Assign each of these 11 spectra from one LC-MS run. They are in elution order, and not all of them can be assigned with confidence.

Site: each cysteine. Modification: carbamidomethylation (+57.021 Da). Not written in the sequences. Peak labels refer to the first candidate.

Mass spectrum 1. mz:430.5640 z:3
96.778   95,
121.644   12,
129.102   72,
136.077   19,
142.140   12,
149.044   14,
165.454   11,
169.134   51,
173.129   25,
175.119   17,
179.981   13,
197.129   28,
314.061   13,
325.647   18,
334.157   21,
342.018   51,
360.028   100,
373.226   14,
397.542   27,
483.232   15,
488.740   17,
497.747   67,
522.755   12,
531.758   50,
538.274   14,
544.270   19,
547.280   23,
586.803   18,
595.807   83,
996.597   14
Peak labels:
129.102 y1-H2O
169.134 a2
197.129 b2
397.542 y12+++
488.740 y10-H2O++
497.747 y10++
538.274 y11-H2O++
547.280 y11++
586.803 y12-H2O++
595.807 y12++
Top candidate: VPVIVDAGIGSPK, carrying a calcium ion in place of two protons (+37.947 Da) at an undetermined site
Estimated probability: 35%
Neutral mass: 1288.670 Da

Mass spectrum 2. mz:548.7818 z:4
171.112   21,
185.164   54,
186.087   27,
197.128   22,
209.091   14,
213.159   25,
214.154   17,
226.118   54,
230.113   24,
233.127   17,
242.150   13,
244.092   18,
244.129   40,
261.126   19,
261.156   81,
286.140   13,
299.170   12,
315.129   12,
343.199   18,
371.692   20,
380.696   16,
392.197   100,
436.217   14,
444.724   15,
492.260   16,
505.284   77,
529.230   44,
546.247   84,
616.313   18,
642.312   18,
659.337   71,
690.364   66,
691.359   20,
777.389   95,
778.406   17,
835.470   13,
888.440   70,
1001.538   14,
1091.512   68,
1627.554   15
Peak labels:
171.112 internal-VA
185.164 internal-LV-CO
186.087 internal-GQ
213.159 internal-LV
214.154 internal-QL-CO
226.118 b2-H2O
230.113 internal-TQ
242.150 internal-QL
244.092 internal-DQ
244.129 b2
261.156 y2
286.140 internal-VAD
299.170 internal-GQI
315.129 internal-ADQ
343.199 internal-ITQ
371.692 b7-H2O++
380.696 b7++
392.197 y3
436.217 b8-NH3++
444.724 b8++
492.260 b9-H2O++
505.284 y4
529.230 b5-NH3
546.247 b5
616.313 y5-NH3
642.312 b6-NH3
659.337 b6
690.364 y6
777.389 y7
888.440 b8
1001.538 b9
1091.512 y10
Top candidate: DKTSNITQLVADQSGQIMNK at M+1
Estimated probability: 99%
Neutral mass: 2191.098 Da (M+1 peak)

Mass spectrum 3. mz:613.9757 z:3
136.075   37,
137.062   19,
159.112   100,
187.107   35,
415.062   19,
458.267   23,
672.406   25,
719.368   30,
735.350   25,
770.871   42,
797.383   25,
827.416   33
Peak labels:
159.112 a2
187.107 b2
458.267 b5
672.406 y6
735.350 y15++
770.871 y16++
827.416 y17++
Top candidate: SVIASGGVSSVADLEALAR with a calcium ion in place of two protons (+37.947 Da); the site is not settled
Estimated probability: 40%
Neutral mass: 1838.905 Da

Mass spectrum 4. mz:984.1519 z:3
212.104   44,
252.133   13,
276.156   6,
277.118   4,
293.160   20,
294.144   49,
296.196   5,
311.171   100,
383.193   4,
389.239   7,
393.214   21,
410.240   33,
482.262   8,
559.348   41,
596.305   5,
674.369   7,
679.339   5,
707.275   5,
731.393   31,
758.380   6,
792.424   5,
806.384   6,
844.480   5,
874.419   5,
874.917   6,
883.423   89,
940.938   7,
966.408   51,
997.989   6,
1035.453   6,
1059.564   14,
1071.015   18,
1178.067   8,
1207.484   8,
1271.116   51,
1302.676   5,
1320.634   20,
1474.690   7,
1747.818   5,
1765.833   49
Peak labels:
212.104 b2
276.156 y2
293.160 b3-H2O
294.144 b3-NH3
296.196 internal-PVV
311.171 b3
383.193 internal-IDPG
389.239 y3
393.214 b4-NH3
410.240 b4
482.262 internal-PVVGE
559.348 y5
596.305 b6
674.369 y6
679.339 b7-H2O
731.393 y7
758.380 b15-H2O++
792.424 b8-H2O
806.384 y16++
844.480 y8
874.419 y18-H2O++
874.917 y18-NH3++
883.423 y18++
940.938 y19++
1059.564 y11
1071.015 y21++
1178.067 y23++
1271.116 y25++
1302.676 y13
1320.634 y26++
1474.690 y15
1747.818 y18-H2O
1765.833 y18
Top candidate: NPVVGETIFIDPGHGDQDSGAIGN[Deamidated]GLLEK
Estimated probability: 98%
Neutral mass: 2949.434 Da

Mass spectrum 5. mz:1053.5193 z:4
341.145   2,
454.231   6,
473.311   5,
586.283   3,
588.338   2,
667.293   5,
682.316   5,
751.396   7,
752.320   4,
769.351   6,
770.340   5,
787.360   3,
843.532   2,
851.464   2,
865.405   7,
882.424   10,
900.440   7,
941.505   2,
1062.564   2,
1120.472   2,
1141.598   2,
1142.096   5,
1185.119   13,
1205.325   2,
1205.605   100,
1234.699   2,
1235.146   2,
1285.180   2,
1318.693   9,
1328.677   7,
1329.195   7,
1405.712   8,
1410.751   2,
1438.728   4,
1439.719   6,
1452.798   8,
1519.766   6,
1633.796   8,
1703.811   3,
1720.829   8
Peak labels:
667.293 b11++
843.532 y8
941.505 y17++
1062.564 y19++
1120.472 b9
1141.598 y21++
1142.096 y21++ iso1
1185.119 y22++
1285.180 y24++
1328.677 y25++
1438.728 y27++
1452.798 y13
Top candidate: AEEMKECLENVGYSTVSSAELGEDKPSYYVNSVGLLLK at M+2
Estimated probability: 90%
Neutral mass: 4210.048 Da (M+2 peak)

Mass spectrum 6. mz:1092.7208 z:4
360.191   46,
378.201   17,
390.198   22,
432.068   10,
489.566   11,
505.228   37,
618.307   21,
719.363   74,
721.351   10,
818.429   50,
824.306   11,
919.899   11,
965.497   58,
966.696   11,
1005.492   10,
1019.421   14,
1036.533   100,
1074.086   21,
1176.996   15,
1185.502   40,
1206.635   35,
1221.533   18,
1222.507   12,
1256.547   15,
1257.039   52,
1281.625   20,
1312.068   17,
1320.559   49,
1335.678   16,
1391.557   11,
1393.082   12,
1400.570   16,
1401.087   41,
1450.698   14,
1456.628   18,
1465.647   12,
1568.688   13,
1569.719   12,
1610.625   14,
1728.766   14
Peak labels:
360.191 b3-H2O
378.201 b3
390.198 y3
505.228 y4
618.307 y5
719.363 y6
818.429 y7
919.899 b17-H2O++
965.497 y8
1036.533 y9
1176.996 y20-NH3++
1185.502 y20++
1206.635 y11
1256.547 y22++
1312.068 y24-NH3++
1320.559 b24++
1335.678 y12
1391.557 y25-H2O++
1393.082 b25-H2O++
1400.570 y25++
1450.698 y13
1456.628 precursor+++
1568.688 b14
1728.766 b15
Top candidate: YTIVDKDTCIACGACGAAAPDIYDYDDEGIAFVTLDENK + a calcium ion in place of two protons (+37.947 Da) (site open)
Estimated probability: 40%
Neutral mass: 4366.854 Da

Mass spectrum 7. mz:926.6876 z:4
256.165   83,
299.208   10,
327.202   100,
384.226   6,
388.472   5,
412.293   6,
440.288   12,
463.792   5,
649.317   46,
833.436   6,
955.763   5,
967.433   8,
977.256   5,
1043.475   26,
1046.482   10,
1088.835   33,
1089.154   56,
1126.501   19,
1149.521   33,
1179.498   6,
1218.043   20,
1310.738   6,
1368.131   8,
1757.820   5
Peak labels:
256.165 b3
299.208 a4
327.202 b4
412.293 a5
440.288 b5
649.317 y5
833.436 y7
955.763 y26+++
1043.475 y19++
1088.835 y31+++
1126.501 y32+++
1149.521 y21++
1218.043 y22++
Top candidate: AALAIGADGVMAEVHPDPSVALSDSAQQMAIPEFEK with a calcium ion in place of two protons (+37.947 Da); the site is not settled
Estimated probability: 40%
Neutral mass: 3702.721 Da

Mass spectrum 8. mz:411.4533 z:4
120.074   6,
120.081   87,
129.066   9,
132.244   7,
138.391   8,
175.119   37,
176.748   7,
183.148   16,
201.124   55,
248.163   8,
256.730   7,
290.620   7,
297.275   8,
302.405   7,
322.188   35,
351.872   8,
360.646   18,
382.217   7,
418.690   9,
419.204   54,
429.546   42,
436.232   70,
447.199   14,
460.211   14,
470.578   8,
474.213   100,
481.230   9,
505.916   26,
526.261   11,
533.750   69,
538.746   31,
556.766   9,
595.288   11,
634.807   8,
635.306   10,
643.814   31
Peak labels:
120.081 imm(F)
129.066 b2
175.119 y1
322.188 y2
419.204 y3-NH3
436.232 y3
538.746 y8++
595.288 y9++
634.807 y10-H2O++
635.306 y10-NH3++
643.814 y10++
Top candidate: GADLPIDVQFINFR + a calcium ion in place of two protons (+37.947 Da) (site open)
Estimated probability: 90%
Neutral mass: 1641.784 Da

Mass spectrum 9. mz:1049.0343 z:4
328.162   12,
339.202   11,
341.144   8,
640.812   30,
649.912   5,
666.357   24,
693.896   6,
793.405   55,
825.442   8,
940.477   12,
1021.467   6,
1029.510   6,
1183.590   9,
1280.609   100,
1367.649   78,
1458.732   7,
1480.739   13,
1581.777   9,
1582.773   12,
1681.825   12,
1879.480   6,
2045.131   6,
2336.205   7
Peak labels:
328.162 b3
339.202 internal-PQI
341.144 internal-PDQ
640.812 y11++
666.357 b6
793.405 y7
940.477 y8
1183.590 b21-NH3++
1280.609 y11
1367.649 y12
1458.732 b13
1480.739 y13
1581.777 y14
1582.773 y14 iso1
Top candidate: NVNPQIIESYDGKDIVLNEQLQVTLSPDQFPELSGYK at M+2
Estimated probability: 85%
Neutral mass: 4192.108 Da (M+2 peak)

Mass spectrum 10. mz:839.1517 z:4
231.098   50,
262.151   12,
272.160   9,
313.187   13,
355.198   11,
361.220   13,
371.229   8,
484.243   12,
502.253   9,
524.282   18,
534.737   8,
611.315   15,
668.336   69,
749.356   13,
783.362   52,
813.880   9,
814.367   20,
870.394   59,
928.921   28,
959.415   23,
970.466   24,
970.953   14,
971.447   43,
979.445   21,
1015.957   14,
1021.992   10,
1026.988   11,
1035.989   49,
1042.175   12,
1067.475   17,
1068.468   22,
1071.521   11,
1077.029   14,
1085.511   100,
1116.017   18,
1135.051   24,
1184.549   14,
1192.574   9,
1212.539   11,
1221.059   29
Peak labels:
231.098 b2
262.151 y2
272.160 internal-TGL
313.187 internal-VVN
361.220 y3
371.229 internal-TGLV
484.243 b5-H2O
502.253 b5
524.282 y4
534.737 y10-NH3++
611.315 y5
668.336 y6
783.362 y7
870.394 y8
971.447 y9
1067.475 y10-H2O
1068.468 y10-NH3
1184.549 y11
1212.539 y22-NH3++
1221.059 y22++
Top candidate: TETGLVVNVPFFVNEGDTLVVNTSDGSYVSR plus a potassium ion in place of a proton (+37.956 Da), site not determined
Estimated probability: 40%
Neutral mass: 3352.578 Da

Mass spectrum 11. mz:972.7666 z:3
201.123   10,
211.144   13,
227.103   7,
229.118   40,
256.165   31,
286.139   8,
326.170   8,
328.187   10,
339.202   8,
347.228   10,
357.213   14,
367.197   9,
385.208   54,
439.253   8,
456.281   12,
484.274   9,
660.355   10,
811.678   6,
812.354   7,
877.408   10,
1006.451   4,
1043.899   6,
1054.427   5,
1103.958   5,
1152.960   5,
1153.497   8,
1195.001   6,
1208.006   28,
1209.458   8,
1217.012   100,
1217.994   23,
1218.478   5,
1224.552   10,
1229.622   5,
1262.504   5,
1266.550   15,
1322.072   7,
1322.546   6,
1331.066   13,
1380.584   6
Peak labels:
201.123 internal-SI
227.103 internal-PE
229.118 internal-VE
256.165 b3
326.170 internal-EVP
328.187 internal-VVE
347.228 y3
357.213 a4
367.197 b4-H2O
385.208 b4
439.253 internal-PEVL
456.281 a5
484.274 b5
660.355 y6
877.408 y8
1006.451 y9
1054.427 y18++
1103.958 y19++
1208.006 y21-H2O++
1217.012 y21++
1224.552 y11
1266.550 y22++
1322.072 y23-H2O++
1322.546 y12-NH3
1331.066 y23++
1380.584 y24++
Top candidate: GVVEVPEVLEEDMIDAFEGCPTDSIK + a calcium ion in place of two protons (+37.947 Da) (site open)
Estimated probability: 40%
Neutral mass: 2915.278 Da

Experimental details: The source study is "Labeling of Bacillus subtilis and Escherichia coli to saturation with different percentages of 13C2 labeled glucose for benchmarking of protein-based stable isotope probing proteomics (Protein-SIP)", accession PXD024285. Organisms in this study: Escherichia coli and Bacillus subtilis subsp. subtilis 6051-HGW. Benchmark for protein-based stable isotope probing: Escherichia coli and Bacillus subtilis pure cultures were grown to saturation labeling with glucose in which 0 to 10% was replaced by single-carbon labeled 13C2 glucose (eight levels, triplicate cultures). Proteomes were measured to test algorithms estimating 13C content of peptides. The sample: strain: ATCC 6051; material: cells; medium: Bacillus minimal medium with glucose; treatment: glucose-2-13C labeling; dose: 0% 13C2 glucose (natural abundance). Proteolysis was carried out with trypsin. Acquired on Q Exactive Plus with HCD.